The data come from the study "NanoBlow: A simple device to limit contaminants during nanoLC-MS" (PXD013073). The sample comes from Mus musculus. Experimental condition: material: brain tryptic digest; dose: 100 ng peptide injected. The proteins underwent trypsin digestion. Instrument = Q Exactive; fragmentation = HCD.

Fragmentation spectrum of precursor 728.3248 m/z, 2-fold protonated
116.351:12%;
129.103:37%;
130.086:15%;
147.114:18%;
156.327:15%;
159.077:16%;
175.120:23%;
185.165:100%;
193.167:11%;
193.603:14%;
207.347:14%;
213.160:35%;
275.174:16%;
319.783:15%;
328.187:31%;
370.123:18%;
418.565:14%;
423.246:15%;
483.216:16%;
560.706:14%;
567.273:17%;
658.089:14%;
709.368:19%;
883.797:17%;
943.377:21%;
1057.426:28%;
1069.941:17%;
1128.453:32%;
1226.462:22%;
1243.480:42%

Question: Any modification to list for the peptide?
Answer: Yes. To be listed: carbamidomethylation on C7.

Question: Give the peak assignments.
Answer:
147.11,y1 +K
275.17,y2 +Q
567.27,y4 +YE
943.38,y7 +TC[+57.0215]D
1057.43,y8 +N
1128.45,y9 +A
1243.48,y10 +D
213.16,b2 +VL
328.19,b3 +D
129.10,y1-H2O
130.09,y1-NH3
1226.46,y10-NH3
185.17,a2

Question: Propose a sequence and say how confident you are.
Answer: VLDANTC[+57.0215]DYEQK, 0.99

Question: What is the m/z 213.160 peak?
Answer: m/z 213.160 is due to b2, that is, the first 2 residues (VL), charge 1+.

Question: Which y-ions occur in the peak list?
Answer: y1, y2, y4, y7, y8, y9 and y10.

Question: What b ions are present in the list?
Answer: b2 and b3.

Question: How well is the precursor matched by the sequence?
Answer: Theory gives m/z 728.3247; the error is then +0.2 ppm.